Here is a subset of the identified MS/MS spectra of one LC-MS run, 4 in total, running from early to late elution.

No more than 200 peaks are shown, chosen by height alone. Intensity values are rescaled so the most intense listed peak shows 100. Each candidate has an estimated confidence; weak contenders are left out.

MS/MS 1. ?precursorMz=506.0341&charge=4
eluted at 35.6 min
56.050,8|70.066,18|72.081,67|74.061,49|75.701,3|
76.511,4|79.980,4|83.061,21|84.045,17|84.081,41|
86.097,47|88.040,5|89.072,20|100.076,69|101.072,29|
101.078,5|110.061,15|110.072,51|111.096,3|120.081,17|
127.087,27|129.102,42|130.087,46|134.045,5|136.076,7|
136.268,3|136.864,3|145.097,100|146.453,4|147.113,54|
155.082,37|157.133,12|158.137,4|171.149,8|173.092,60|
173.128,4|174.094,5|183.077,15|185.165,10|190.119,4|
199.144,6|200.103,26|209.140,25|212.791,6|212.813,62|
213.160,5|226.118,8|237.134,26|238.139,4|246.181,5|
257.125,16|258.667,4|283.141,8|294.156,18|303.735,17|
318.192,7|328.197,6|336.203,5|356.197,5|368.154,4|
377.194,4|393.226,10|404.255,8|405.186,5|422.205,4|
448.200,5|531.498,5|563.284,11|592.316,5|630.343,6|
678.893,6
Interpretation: ATAQGVHVVITTGRPETGVK
Estimated confidence: good, 90%
Ion assignments: a2+ at 145.097 | immonium V at 72.081 | b2+ at 173.092 | y1+ at 147.113 | immonium H at 110.072 | y1++ at 74.061 | immonium L/I at 86.097 | y1-NH3+ at 130.087 | y1-H2O+ at 129.102 | immonium K-NH3 at 84.081 | b2-H2O+ at 155.082 | immonium Q at 101.072 | internal-AQ at 200.103 | internal-VH at 237.134 | internal-VH-CO at 209.140 | internal-GVH at 294.156 | immonium P at 70.066 | immonium E-H2O at 84.045 | internal-AQG at 257.125 | internal-GVHV at 393.226 | internal-VI-CO at 185.165 | b3-H2O+ at 226.118 | y4+ at 404.255 | internal-VV-CO at 171.149 | y13++ at 678.893 | y6+ at 630.343 | internal-VV at 199.144 | internal-VHV at 336.203 | y2+ at 246.181 | b2+ isotope at 174.094 | internal-VI at 213.160 | internal-VH isotope at 238.139

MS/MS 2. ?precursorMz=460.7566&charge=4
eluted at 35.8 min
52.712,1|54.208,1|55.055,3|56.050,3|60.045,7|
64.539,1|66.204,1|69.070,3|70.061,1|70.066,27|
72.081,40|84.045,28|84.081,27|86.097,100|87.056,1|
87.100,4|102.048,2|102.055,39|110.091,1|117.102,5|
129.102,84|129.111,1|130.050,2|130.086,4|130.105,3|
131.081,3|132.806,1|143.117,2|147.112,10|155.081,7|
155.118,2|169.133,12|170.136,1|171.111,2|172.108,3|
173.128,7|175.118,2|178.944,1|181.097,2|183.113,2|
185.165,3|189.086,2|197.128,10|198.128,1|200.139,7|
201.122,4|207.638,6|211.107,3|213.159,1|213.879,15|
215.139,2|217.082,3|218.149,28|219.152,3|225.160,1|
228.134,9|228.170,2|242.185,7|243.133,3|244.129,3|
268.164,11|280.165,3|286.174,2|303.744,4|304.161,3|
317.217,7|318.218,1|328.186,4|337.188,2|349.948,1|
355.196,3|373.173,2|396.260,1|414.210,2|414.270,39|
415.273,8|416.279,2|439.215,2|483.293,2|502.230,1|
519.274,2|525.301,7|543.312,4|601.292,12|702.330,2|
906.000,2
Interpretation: IKSEEDKPGLSLEPVAK
Estimated confidence: good, 90%
Ion assignments: immonium L/I at 86.097 | y1-H2O+ at 129.102 | immonium V at 72.081 | immonium E at 102.055 | y4+ at 414.270 | y2+ at 218.149 | immonium E-H2O at 84.045 | immonium P at 70.066 | immonium K-NH3 at 84.081 | internal-PV-CO at 169.133 | internal-PGL at 268.164 | y1+ at 147.112 | internal-PV at 197.128 | y4+ isotope at 415.273 | y3+ at 317.217 | y5-H2O+ at 525.301 | b2+ at 242.185 | immonium S at 60.045 | y2-H2O+ at 200.139 | internal-PG at 155.081 | y4++ at 207.638 | immonium L/I isotope at 87.100 | y1-NH3+ at 130.086 | y2-NH3+ at 201.122 | y5+ at 543.312 | internal-SE at 217.082 | internal-PGLS at 355.196 | y2+ isotope at 219.152 | internal-DK at 244.129 | internal-LE at 243.133 | internal-LE-CO at 215.139 | internal-SE-CO at 189.086 | b6+ at 702.330 | internal-EDK at 373.173 | y4+ 2nd isotope at 416.279 | internal-GL at 171.111 | internal-GL-CO at 143.117 | y4-H2O+ at 396.260 | b2-NH3+ at 225.160 | internal-PV-CO isotope at 170.136 | y3+ isotope at 318.218

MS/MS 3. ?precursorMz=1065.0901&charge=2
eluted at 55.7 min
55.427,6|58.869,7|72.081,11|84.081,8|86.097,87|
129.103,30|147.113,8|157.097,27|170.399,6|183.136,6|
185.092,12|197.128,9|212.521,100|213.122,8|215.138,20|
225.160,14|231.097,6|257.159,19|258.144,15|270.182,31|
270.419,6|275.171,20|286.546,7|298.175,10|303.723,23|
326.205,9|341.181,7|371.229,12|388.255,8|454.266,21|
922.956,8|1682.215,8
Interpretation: GVLTTGTEVEIVGLKDEIQK
Estimated confidence: good, 90%
Ion assignments: immonium L/I at 86.097 | b3+ at 270.182 | a2+ at 129.103 | b2+ at 157.097 | b5-H2O+ at 454.266 | internal-LT at 215.138 | y2+ at 275.171 | y2-H2O+ at 257.159 | y2-NH3+ at 258.144 | b4+ at 371.229 | immonium V at 72.081 | internal-LT-H2O at 197.128 | y3+ at 388.255 | y1+ at 147.113 | immonium K-NH3 at 84.081 | internal-TE at 231.097

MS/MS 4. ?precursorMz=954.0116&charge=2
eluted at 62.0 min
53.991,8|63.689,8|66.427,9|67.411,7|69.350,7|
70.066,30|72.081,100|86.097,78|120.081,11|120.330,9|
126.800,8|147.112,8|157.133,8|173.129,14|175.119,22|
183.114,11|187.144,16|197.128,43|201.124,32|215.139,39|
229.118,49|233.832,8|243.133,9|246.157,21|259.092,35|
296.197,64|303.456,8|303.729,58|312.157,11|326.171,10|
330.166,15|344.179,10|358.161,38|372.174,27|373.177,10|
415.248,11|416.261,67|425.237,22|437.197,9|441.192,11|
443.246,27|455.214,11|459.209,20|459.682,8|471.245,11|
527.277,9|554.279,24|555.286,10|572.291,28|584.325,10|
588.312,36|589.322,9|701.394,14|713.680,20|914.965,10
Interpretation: LTVEEIGTVTYIGDGIAR
Estimated confidence: good, 90%
Ion assignments: immonium V at 72.081 | immonium L/I at 86.097 | y4+ at 416.261 | b3-H2O+ at 296.197 | internal-VE at 229.118 | b2-H2O+ at 197.128 | b2+ at 215.139 | internal-VEE at 358.161 | y6+ at 588.312 | internal-EE at 259.092 | internal-TV at 201.124 | b5+ at 572.291 | b4+ at 443.246 | internal-EEI at 372.174 | b5-H2O+ at 554.279 | y1+ at 175.119 | b4-H2O+ at 425.237 | y2+ at 246.157 | internal-TVEE at 459.209 | a2+ at 187.144 | internal-TVE at 330.166 | y7+ at 701.394 | internal-TV-CO at 173.129 | internal-TV-H2O at 183.114 | internal-TVE-H2O at 312.157 | internal-VEEI at 471.245 | internal-EEI isotope at 373.177 | b5-H2O+ isotope at 555.286 | internal-EI at 243.133

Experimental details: Source species: Fructobacillus tropaeoli. Conditions of this sample: strain: CRL 2034; material: cell-free extract; medium: MRSf; time: 24 h growth; extract: size-exclusion chromatography selenium peak fraction, trypsin digest. Protease used: trypsin. Which instrument and fragmentation? Q Exactive HF and HCD.